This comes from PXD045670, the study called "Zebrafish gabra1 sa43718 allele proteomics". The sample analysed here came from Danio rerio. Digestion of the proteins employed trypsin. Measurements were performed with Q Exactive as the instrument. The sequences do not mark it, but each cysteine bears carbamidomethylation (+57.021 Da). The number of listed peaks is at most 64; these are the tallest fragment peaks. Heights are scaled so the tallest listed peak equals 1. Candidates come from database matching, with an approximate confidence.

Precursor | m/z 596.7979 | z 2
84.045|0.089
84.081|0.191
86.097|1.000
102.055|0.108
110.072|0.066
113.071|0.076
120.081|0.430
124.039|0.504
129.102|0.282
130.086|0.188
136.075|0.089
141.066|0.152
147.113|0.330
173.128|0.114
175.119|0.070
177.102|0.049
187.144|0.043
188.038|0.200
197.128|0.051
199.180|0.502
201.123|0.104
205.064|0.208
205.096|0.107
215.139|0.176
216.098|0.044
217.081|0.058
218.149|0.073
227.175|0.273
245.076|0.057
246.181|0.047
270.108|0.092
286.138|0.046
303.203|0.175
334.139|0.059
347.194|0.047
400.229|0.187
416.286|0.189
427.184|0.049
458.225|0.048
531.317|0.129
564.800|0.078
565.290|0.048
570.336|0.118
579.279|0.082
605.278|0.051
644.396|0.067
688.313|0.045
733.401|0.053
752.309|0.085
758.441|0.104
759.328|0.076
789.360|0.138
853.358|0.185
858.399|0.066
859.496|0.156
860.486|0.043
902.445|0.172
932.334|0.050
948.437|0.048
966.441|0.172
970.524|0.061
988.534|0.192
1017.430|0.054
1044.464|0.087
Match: GM[+15.9949]ETNIDIGVK [99%]
Theoretical neutral mass: 1191.5805 Da
Explained intensity: 44%
Bond coverage: 9 of 10
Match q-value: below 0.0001
Protein's organism: Danio rerio
Observed mass: 1191.581 Da
Order not fixed by the main ion series: G1-M2
Matched peaks:
84.045,imm(E-H2O)
84.081,imm(K-NH3)
86.097,imm(L/I)
102.055,imm(E)
129.102,y1-H2O
130.086,y1-NH3
141.066,b2-CH4SO
147.113,y1
205.064,b2
246.181,y2
270.108,b3-CH4SO
286.138,internal-DIG
303.203,y3
416.286,y4
458.225,internal-ETNI
531.317,y5
564.800,p-CH4SO²⁺
644.396,y6
758.441,y7
859.496,y8
970.524,y9-H2O
988.534,y9
Probable second peptide in the scan: LLLTM[+15.9949]EEEAK/2 at m/z 596.81, with y2 218.149, b2 227.175, y3 347.194, y5 605.278, y6 752.309, y7 853.358, y8 966.441